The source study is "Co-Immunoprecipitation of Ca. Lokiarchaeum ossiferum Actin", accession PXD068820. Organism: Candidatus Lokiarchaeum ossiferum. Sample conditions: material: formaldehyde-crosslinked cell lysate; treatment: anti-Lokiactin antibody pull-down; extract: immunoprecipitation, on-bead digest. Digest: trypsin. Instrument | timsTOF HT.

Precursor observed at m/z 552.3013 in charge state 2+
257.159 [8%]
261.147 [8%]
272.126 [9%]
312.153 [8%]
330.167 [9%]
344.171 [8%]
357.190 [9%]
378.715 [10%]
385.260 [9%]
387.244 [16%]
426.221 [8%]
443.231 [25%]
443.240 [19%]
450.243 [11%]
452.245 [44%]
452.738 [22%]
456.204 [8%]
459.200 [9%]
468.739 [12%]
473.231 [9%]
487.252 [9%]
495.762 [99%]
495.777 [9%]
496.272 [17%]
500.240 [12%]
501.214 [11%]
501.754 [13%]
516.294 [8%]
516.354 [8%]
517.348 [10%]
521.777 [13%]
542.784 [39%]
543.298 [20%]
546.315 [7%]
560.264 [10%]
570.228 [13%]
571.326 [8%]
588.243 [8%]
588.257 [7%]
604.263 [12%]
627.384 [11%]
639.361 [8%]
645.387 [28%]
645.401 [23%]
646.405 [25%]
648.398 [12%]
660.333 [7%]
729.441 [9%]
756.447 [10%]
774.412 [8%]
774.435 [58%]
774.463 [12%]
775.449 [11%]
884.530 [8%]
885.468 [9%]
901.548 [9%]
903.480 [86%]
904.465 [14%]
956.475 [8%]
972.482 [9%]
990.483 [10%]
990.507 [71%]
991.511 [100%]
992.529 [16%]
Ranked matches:
- LSEEEIQKK: 99%
Formula: C47H82N12O18; Share of listed intensity explained: 47%; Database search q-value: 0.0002; From protein: Chaperone protein DnaK (dnaK, A0ABY6HR90); Taxon: Candidatus Lokiarchaeum; Neutral mass: 1102.588 Da; Order not fixed by the main ion series: I6-K9
Marked peaks: 257.159 [internal QK] | 312.153 [b3-H2O+] | 330.167 [b3+] | 378.715 [y6-H2O++] | 385.260 [y3-H2O+] | 443.240 [y7-H2O++] | 452.245 [y7++] | 459.200 [b4+] | 487.252 [y8-NH3++] | 495.762 [y8++] | 500.240 [internal EEIQ] | 516.354 [y4+] | 543.298 [parent-H2O++] | 588.257 [b5+] | 627.384 [y5-H2O+] | 645.387 [y5+] | 774.435 [y6+] | 885.468 [y7-H2O+] | 903.480 [y7+] | 972.482 [y8-H2O+] | 990.507 [y8+]